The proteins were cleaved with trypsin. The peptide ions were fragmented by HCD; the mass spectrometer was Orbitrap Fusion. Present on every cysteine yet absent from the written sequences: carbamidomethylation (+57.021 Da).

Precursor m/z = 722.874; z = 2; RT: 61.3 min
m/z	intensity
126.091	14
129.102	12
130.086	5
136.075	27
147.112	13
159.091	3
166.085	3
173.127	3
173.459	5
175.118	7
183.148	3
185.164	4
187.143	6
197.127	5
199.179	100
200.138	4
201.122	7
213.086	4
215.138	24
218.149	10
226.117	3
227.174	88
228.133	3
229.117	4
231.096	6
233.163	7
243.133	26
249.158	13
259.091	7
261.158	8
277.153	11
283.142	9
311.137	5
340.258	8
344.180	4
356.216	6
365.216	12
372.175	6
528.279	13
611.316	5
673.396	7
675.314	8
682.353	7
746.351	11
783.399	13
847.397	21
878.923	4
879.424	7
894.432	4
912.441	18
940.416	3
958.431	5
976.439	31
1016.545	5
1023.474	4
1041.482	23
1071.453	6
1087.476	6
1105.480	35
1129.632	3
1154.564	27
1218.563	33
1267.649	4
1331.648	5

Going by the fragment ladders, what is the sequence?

Precursor: m/z 722.874; charge: 2+; neutral mass: 1443.733 Da.

y ions in order from the C-terminus, measured from water plus a proton (19.018):
y1 147.112: +128.094 = K
y2 218.149: +71.037 = A
y3 365.216: +147.067 = F
y4 528.279: +163.063 = Y
y5 675.314: +147.035 = M(+15.99)
y6 746.351: +71.037 = A
y7 847.397: +101.046 = T
y8 976.439: +129.042 = E
y9 1105.480: +129.041 = E
y10 1218.563: +113.083 = L/I
y11 1331.648: +113.085 = L/I
What remains between the final y ion and the whole peptide (MH+)? 113.09 = L/I

b series, N-terminal residue first, counted from a proton (1.007):
b2 227.174: +226.167 = maybe L/I + L/I
b3 340.258: +113.084 = L/I

It matches ILLEETAM[Oxidation]YFAK, which is 1443.732 Da by calculation. These steps cannot tell L from I.

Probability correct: 0.99
Peak labels:
y(1)	147.112
y(2)	218.149
y(3)	365.216
y(4)	528.279
y(5)	675.314
y(6)	746.351
y(7)	847.397
y(8)	976.439
y(9)	1105.480
y(10)	1218.563
y(11)	1331.648
b(2)	227.174
b(3)	340.258
y(1)-H2O	129.102
y(1)-NH3	130.086
y(2)-H2O	200.138
y(2)-NH3	201.122
y(5)-CH4SO	611.316
y(6)-CH4SO	682.353
y(7)-CH4SO	783.399
y(8)-CH4SO	912.441
y(8)-H2O	958.431
y(9)-CH4SO	1041.482
y(9)-H2O	1087.476
y(10)-CH4SO	1154.564
y(11)-CH4SO	1267.649
a(2)	199.179
internal-ET-H2O	213.086
internal-LE-CO	215.138
internal-ET	231.096
internal-LE	243.133
internal-EE	259.091
internal-YF-CO	283.142
internal-YF	311.137
internal-LLE	356.216
internal-LEE	372.175
imm(Y)	136.075